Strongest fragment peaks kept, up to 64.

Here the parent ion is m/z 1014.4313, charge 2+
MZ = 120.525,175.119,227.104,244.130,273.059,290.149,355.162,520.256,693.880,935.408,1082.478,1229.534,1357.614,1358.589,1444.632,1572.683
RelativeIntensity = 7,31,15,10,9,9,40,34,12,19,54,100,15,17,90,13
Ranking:
  NDPEQSQFFNWDMVDR	99%
Calculated monoisotopic mass: 2026.8479 Da; Error: +0.1 ppm; Bond coverage: 9 of 15; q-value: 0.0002; Protein: Xaa-Pro dipeptidase (LOC113496035, A0A7E5VRI6); Neutral mass: 2026.848 Da
Peak annotations: 175.119 = y1; 227.104 = int PE; 290.149 = y2; 355.162 = int PEQ; 520.256 = y4; 935.408 = y7; 1082.478 = y8; 1229.534 = y9; 1357.614 = y10; 1444.632 = y11; 1572.683 = y12

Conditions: Species in the dataset: Spodoptera frugiperda and Trichoplusia ni. Cleavage enzyme: trypsin. The software merged each recognised isotope cluster into one peak at charge 1.